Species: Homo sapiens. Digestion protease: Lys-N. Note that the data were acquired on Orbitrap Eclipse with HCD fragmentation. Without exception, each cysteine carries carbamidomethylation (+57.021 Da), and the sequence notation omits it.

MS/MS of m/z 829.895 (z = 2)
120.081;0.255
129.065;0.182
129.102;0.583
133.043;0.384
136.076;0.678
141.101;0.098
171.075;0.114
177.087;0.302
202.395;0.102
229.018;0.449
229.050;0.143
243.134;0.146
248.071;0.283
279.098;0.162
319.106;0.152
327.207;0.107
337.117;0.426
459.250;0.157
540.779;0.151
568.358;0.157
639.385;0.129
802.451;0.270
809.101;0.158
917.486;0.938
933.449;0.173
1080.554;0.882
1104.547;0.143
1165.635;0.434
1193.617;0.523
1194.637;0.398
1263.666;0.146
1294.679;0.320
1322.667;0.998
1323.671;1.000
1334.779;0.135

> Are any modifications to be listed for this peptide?
No reportable modification.

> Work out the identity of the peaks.
177.087 y2+
337.117 y3+
568.358 b5+
639.385 b6+
802.451 b7+
917.486 b8+
459.250 b8++
1080.554 b9+
540.779 b9++
1193.617 b10+
1322.667 b11+
319.106 y3-H2O+
1165.635 a10+
1294.679 a11+
243.134 LE internal
248.071 CS internal
279.098 YD internal
133.043 C(cam) immonium
136.076 Y immonium
1323.671 b11+ isotope

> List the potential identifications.
1. AVRIQAYDYLECSA 0.99